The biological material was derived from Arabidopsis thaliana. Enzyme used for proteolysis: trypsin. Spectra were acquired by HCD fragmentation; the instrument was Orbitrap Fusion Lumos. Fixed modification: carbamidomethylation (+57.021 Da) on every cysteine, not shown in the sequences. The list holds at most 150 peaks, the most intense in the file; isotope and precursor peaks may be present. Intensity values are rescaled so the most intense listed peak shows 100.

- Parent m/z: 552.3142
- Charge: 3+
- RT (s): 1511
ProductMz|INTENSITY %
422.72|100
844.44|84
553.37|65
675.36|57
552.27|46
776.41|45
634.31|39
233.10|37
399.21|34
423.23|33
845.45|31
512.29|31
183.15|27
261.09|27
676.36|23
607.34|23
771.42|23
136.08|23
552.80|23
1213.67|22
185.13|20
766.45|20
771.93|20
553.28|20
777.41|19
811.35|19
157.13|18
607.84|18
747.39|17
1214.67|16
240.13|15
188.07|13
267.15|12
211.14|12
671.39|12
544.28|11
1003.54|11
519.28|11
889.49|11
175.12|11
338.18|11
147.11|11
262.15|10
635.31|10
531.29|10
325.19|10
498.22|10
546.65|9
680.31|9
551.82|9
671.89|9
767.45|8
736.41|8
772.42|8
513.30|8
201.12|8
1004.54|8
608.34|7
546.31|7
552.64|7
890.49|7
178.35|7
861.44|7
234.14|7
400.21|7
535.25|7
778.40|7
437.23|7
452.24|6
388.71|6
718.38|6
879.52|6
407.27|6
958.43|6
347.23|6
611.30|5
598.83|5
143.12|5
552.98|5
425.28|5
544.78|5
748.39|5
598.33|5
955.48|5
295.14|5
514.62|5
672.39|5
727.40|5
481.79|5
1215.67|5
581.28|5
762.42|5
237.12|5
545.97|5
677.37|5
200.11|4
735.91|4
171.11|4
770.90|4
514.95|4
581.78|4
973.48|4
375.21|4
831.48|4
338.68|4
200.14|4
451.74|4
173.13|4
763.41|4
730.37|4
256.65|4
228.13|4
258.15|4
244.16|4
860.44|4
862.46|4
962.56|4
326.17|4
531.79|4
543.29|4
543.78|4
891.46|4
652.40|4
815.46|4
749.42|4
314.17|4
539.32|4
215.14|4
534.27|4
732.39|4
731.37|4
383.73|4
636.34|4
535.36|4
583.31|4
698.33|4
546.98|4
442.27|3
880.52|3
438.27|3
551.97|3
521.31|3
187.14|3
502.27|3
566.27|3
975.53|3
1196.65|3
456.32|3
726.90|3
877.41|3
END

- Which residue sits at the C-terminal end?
  Arginine, written R.

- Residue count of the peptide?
  14 residues.

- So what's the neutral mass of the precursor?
  Evaluating 3 × (m/z − 1.00728) gives 1653.921 Da.

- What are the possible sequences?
  IAEKPLNLTYIHSR - 0.99

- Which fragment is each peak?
  675.36 [y_5]; 776.41 [y_6]; 399.21 [y_3]; 512.29 [y_4]; 183.15 [int. PL-CO]; 676.36 [y_5 13C]; 607.34 [y_10(2+)]; 771.42 [y_13(2+)]; 136.08 [imm. Y]; 1213.67 [y_10]; 185.13 [b_2]; 766.45 [b_7]; 771.93 [y_13(2+) 13C]; 777.41 [y_6 13C]; 157.13 [a_2]; 607.84 [y_10(2+) 13C]; 1214.67 [y_10 13C]; 240.13 [int. EK-H2O]; 211.14 [int. PL]; 671.39 [y_11(2+)]; 1003.54 [y_8]; 889.49 [y_7]; 175.12 [y_1]; 338.18 [y_5(2+)]; 262.15 [y_2]; 325.19 [int. PLN]; 546.65 [prec-H2O(3+) 13C]; 671.89 [y_11(2+) 13C]; 767.45 [b_7 13C]; 772.42 [y_13(2+) 13C2]; 513.30 [y_4 13C]; 1004.54 [y_8 13C]; 608.34 [y_10(2+) 13C2]; 546.31 [prec-H2O(3+)]; 890.49 [y_7 13C]; 400.21 [y_3 13C]; 388.71 [y_6(2+)]; 598.83 [y_10-NH3(2+)]; 598.33 [y_10-H2O(2+)]; 514.62 [y_13(3+)]; 672.39 [y_11(2+) 13C2]; 727.40 [y_12-NH3(2+)]; 481.79 [b_9-H2O(2+)]; 1215.67 [y_10 13C2]; 762.42 [y_13-H2O(2+)]; 677.37 [y_5 13C2]; 200.11 [y_3(2+)]; 735.91 [y_12(2+)]; 514.95 [y_13(3+) 13C]; 375.21 [b_7-NH3(2+)]; 338.68 [y_5(2+) 13C]; 200.14 [int. LN-CO]; 256.65 [y_4(2+)]; 228.13 [int. LN]; 258.15 [int. EK]; 962.56 [b_9-H2O]; 652.40 [b_6]; 749.42 [b_7-NH3]; 314.17 [b_3]; 539.32 [b_5]; 215.14 [int. LT]; 383.73 [b_7(2+)]; 546.98 [prec-H2O(3+) 13C2]; 442.27 [b_4]; 438.27 [int. PLNL]; 521.31 [b_5-H2O]; 187.14 [int. LT-CO]; 502.27 [y_8(2+)]; 1196.65 [y_10-NH3]; 726.90 [y_12-H2O(2+)]